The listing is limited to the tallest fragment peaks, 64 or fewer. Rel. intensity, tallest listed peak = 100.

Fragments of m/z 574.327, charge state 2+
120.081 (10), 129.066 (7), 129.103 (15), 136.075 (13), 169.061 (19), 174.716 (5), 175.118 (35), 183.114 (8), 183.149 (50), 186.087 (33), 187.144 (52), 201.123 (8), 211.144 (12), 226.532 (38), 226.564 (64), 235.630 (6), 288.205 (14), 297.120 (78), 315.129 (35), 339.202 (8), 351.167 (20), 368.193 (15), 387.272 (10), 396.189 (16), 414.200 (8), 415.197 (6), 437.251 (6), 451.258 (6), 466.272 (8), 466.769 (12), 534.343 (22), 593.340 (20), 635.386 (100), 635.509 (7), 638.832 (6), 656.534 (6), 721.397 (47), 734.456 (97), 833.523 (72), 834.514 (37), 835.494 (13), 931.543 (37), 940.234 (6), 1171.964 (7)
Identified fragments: {"y1+ +R": 175.118, "y2+ +L": 288.205, "y3+ +V": 387.272, "y4+ +F": 534.343, "y5+ +T": 635.386, "y6+ +V": 734.456, "y7+ +V": 833.523, "b3+ +EGQ": 315.129, "b4+ +V": 414.200, "b2-H2O+": 169.061, "b3-H2O+": 297.120, "b4-H2O+": 396.189, "internal VT-H2O": 183.114, "internal GQ": 186.087, "internal VT": 201.123, "imm. F": 120.081}
Candidates, best first:
#1 EGQVVTFVLR (0.99)
Observed mass: 1146.639 Da
Order not fixed by the main ion series: E1-Q3

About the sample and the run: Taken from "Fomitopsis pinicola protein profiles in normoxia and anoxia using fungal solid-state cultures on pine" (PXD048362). The sample material stems from Fomitopsis pinicola. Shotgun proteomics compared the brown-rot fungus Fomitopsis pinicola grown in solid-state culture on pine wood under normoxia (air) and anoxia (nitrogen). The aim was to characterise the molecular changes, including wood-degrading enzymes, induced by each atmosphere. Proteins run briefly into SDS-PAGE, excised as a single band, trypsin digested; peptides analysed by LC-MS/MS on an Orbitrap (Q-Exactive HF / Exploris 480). The digesting enzyme was trypsin. These spectra were measured on Orbitrap Exploris 480.